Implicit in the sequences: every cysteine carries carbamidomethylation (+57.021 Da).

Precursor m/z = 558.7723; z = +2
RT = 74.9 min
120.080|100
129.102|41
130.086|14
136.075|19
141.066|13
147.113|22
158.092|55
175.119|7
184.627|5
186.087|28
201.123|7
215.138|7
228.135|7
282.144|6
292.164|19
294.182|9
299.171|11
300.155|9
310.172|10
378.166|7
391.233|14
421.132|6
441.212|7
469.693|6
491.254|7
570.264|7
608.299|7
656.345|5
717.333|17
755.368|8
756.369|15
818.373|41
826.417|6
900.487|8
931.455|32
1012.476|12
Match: NALTFEMYK (0.99)
Mods: none | Formula: C51H77N11O15S | Intensity explained: 75% | Bond coverage: 7 of 8 | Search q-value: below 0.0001 | Measured neutral mass: 1115.530 Da | Order not fixed by the main ion series: N1-A2
Peaks accounted for:
147.113 y1
310.172 y2
441.212 y3
570.264 y4
717.333 y5
818.373 y6
931.455 y7
186.087 b2
299.171 b3
129.102 y1-H2O
130.086 y1-NH3
292.164 y2-H2O
282.144 b3-NH3
158.092 a2
215.138 internal-LT
378.166 internal-TFE
120.080 imm. F
136.075 imm. Y

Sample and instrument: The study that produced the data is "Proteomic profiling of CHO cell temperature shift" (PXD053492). Sample origin: Cricetulus griseus. The sample: strain: CHO-K1 (monoclonal antibody producing); material: cells; medium: SFM-II; treatment: temperature shift to 31 °C. Proteins were cut into peptides with trypsin. Fragment spectra were generated by HCD and measured on Orbitrap Eclipse.